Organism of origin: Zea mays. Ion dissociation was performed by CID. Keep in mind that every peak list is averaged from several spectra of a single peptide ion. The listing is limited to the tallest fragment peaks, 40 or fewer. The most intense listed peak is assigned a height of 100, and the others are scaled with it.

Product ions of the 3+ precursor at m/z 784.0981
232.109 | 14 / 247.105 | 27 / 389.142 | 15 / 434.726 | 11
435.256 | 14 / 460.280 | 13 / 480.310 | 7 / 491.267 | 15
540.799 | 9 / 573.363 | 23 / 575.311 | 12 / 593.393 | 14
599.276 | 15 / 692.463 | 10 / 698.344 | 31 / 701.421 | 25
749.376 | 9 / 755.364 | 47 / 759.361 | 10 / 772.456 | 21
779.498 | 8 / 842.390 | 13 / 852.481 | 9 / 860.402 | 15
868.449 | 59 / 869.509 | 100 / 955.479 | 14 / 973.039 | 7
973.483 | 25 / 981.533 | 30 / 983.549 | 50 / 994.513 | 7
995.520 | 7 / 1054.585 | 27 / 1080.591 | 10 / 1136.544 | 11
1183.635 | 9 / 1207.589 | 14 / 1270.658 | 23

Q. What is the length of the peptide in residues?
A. It contains 22 residues.

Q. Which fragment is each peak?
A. 460.28 [y4] | 573.36 [y5 +L] | 701.42 [y6 +Q] | 772.46 [y7 +A] | 869.51 [y8 +P] | 435.26 [y8++] | 983.55 [y9 +N] | 1054.59 [y10 +A] | 1183.64 [y11 +E] | 1270.66 [y12 +S] | 389.14 [b3 +C(cam)VE] | 599.28 [b5 +PL] | 698.34 [b6 +V] | 755.36 [b7 +G] | 868.45 [b8 +L] | 981.53 [b9 +L] | 1080.59 [b10 +V] | 852.48 [y8-NH3] | 973.04 [y19-NH3++] | 232.11 [a2] | 480.31 [int. PLVGL] | 593.39 [int. PLVGLL]

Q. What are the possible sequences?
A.
  C(cam)VEPLVGLLVSEANPAQLSVVR (prob. 99%)

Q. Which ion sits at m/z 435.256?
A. Ion y8++ is the peak at m/z 435.256: the last 8 residues (PAQLSVVR), charge 2+.

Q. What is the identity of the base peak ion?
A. That's y8 at m/z 869.509, in other words the last 8 residues (PAQLSVVR), charge 1+.

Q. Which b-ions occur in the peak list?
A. b3, b5, b6, b7, b8, b9 and b10.